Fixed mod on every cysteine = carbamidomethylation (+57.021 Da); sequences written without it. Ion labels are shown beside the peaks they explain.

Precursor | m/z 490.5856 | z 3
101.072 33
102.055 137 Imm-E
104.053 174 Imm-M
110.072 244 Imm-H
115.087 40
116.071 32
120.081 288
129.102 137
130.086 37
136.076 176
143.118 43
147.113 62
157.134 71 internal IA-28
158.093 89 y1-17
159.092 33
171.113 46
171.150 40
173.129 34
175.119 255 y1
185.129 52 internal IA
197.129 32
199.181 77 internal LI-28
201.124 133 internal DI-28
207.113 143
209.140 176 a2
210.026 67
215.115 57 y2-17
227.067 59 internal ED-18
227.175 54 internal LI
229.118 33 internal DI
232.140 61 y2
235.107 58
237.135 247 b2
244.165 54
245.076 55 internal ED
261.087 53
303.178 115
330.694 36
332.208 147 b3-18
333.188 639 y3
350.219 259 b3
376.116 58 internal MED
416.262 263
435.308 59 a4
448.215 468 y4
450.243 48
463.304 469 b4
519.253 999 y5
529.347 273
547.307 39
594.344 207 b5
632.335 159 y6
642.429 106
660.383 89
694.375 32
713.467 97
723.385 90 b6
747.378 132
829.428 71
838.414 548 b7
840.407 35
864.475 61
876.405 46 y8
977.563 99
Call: HVLIMEDIADTGR (very strong, 99%)
Modifications: none; Formula: C62H104N18O21S; Precursor error: +0.4 ppm; Share of listed intensity explained: 68%; Protein's organism: Trypanosoma brucei; Neutral mass: 1468.735 Da; Order not fixed by the main ion series: H1-V2

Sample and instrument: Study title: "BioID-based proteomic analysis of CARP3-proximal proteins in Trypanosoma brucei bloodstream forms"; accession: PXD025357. The specimen is from Trypanosoma brucei. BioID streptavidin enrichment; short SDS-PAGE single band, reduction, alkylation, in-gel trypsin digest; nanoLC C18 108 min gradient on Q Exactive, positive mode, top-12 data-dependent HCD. The sample: material: cells; time: bloodstream form. Digestion of the proteins employed trypsin. Acquired on Q Exactive. Where isotope peaks gave a fragment's charge, it was converted to its singly charged m/z.